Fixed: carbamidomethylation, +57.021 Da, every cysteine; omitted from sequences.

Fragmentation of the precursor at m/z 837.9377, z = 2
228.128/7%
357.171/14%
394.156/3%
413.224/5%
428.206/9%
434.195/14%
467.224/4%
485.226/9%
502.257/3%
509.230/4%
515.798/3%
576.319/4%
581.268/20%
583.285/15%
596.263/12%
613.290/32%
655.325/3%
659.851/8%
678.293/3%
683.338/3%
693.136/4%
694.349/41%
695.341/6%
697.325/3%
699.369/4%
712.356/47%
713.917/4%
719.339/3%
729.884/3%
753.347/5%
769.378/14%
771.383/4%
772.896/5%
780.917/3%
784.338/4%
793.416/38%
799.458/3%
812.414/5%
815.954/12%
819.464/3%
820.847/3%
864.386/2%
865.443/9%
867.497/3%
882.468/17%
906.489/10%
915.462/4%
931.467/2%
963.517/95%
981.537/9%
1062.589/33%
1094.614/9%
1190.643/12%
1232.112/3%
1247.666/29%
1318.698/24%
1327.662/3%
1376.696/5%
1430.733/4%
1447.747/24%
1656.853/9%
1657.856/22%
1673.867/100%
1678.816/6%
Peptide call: NLEAGQVGIVLFGSDR, 99%
Modified residues: none
Molecular formula: C73H119N21O24
Protein: ATP synthase subunit alpha (PDIGIT_LOCUS2153, A0A9W4U388)
Protein positions: 109-124
Organism: Periconia digitata
Neutral mass: 1673.861 Da
Order not shown by the fragments: G13-R16
Assigned peaks:
y9	963.517
b7	712.356
y6	694.349
y7	793.416
y10	1062.589
b6	613.290
y12	1247.666
y14	1447.747
y13	1318.698
y5	581.268
b9	882.468
b8	769.378
b3	357.171
y4	434.195
y11	1190.643
b6-NH3	596.263
y8	906.489
b10	981.537
b11	1094.614
b5	485.226
b9-NH3	865.443
b4	428.206
y13++	659.851
b2	228.128
b7-NH3	695.341
b5-H2O	467.224
y14-NH3	1430.733
y15++	780.917

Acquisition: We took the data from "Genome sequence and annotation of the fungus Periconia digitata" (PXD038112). The sample comes from Periconia digitata. The sample: strain: Y3 (CNCM I-4278); material: mycelium. Peptides were produced with trypsin as the protease. Run on timsTOF Pro.